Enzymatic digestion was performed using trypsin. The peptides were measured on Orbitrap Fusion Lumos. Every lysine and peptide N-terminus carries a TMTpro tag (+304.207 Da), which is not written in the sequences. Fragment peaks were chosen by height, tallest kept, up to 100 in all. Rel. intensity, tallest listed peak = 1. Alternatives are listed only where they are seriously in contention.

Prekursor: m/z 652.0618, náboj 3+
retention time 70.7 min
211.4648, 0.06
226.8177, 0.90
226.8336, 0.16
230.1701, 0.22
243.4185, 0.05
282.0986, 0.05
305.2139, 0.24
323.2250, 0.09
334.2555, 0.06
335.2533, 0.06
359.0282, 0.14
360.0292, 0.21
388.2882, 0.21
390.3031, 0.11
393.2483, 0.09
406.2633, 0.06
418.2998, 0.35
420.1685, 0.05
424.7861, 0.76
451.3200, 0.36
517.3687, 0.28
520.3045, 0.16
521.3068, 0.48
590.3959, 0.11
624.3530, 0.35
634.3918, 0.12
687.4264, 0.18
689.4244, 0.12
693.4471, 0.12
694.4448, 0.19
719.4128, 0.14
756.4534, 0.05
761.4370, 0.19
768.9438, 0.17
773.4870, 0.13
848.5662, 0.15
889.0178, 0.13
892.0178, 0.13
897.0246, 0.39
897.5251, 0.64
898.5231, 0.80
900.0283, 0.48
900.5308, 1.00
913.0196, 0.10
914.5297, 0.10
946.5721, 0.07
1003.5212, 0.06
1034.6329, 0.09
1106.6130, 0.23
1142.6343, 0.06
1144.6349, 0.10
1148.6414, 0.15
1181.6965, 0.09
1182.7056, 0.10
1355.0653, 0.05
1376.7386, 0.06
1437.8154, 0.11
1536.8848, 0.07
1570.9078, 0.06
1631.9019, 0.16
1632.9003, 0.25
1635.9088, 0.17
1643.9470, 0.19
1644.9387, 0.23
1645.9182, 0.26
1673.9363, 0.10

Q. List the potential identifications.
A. LVQQFADAGIRK (0.99)

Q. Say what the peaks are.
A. 305.21: whole tag; 390.30: a1; 418.30: b1; 424.79: y5^2+; 451.32: y1; 517.37: b2; 590.40: y2-NH3; 719.41: y10^2+; 756.45: b4-NH3; 768.94: y11^2+; 773.49: b4; 848.57: y5; 946.57: y6-NH3; 1034.63: y7; 1106.61: b7; 1181.70: y8; 1182.71: y8 isotope; 1437.82: y10; 1536.88: y11

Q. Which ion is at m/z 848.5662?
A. m/z 848.5662 is y5: the last 5 residues (AGIRK), charge 1+.

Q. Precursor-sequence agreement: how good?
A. The calculated m/z equals 652.0625; accordingly, the error equals -1.1 ppm.

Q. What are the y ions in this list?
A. y1, y5, y7, y8, y10 and y11.

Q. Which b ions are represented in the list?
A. b1, b2, b4 and b7.